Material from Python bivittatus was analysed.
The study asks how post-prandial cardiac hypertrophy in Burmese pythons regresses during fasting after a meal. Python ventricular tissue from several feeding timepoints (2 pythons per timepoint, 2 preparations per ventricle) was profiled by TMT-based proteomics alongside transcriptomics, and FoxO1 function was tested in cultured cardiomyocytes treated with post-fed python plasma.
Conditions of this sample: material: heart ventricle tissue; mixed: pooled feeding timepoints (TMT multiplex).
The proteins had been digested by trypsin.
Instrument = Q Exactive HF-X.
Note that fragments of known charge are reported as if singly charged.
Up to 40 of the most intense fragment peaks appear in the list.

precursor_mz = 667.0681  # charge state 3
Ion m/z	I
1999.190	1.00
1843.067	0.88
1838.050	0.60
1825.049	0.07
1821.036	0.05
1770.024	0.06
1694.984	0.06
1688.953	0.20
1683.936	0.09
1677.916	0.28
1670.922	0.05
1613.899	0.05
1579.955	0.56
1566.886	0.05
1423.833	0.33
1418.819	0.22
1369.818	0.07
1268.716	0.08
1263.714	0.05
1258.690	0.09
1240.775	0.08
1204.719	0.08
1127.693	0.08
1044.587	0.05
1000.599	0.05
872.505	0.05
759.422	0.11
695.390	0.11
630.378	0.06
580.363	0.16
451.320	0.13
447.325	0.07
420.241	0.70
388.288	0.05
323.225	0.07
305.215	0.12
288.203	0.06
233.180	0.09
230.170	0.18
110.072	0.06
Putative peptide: (+304.21)-DPIEIK(+304.21)DEK(+304.21) - very high, 99%
PTMs: a TMTpro tag on the N-terminus, a TMTpro tag on K6 and a TMTpro tag on K9 | Elemental formula: C71[13C]21H154N14[15N]6O27 | Calculated monoisotopic mass: 1998.1819 Da | Mass error: +0.3 ppm | Backbone bonds with an ion: 7 of 8 | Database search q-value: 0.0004 | Protein's organism: Python bivittatus
Annotation: 305.22 [whole tag] | 420.24 [b_1] | 451.32 [y_1] | 580.36 [y_2] | 630.38 [b_3] | 695.39 [y_3] | 759.42 [b_4] | 872.51 [b_5] | 1000.60 [PIEIK(+304.21)D internal] | 1127.69 [y_4] | 1240.78 [y_5] | 1369.82 [y_6] | 1579.96 [y_8] | 1999.19 [prec]